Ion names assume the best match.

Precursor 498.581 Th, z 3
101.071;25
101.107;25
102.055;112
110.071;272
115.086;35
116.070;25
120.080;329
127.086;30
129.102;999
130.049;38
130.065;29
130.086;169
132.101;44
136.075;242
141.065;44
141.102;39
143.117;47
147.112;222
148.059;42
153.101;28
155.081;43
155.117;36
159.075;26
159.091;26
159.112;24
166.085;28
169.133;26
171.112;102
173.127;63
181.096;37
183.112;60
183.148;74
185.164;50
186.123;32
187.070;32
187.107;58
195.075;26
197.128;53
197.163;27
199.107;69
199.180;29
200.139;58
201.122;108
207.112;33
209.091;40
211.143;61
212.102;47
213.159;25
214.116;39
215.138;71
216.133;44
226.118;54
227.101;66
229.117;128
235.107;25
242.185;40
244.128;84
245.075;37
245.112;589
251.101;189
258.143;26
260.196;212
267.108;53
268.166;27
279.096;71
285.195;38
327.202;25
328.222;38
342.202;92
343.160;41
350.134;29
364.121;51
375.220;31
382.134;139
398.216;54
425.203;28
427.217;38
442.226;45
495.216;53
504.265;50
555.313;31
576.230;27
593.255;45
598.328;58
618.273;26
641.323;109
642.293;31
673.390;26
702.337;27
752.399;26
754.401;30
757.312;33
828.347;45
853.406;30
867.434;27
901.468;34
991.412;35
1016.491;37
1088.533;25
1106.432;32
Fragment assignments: y1 147.112, y2 260.196, y3 375.220, y4 504.265, y5 641.323, y6 754.401, y7 901.468, y8 1016.491, b2 244.128, b5 593.255, b7 853.406, y1-H2O 129.102, y1-NH3 130.086, y2-H2O 242.185, b2-H2O 226.118, b2-NH3 227.101, b5-NH3 576.230, a1 101.107, a2 216.133, int DYA 350.134, int HED-H2O 364.121, int HED 382.134, int FLH 398.216, int LHED 495.216, E immonium 102.055, H immonium 110.071, F immonium 120.080, Y immonium 136.075
Possible sequences:
#1 KDYADFLHEDLK (99%)
Cleavages seen: 9 of 11
From protein: Small ribosomal subunit protein uS3 (rpsC, P21465)
Position in protein: 26-37
Peptide ends: one end was not made by the enzyme
Stretches of unproven order: K1-D2, Y3-A4

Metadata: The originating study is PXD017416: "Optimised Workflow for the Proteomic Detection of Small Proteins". Organism: Bacillus subtilis subsp. subtilis str. 168. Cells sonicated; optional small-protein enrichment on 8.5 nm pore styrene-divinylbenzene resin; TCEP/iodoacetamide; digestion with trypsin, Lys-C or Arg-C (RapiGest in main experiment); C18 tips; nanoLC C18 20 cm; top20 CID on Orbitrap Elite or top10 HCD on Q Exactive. Sample details: strain: 168 trp+; material: cells (intracellular proteins); extract: Lys-C digest; method: Q Exactive, HCD. The peptides result from digestion with trypsin. Precursors were fragmented using HCD.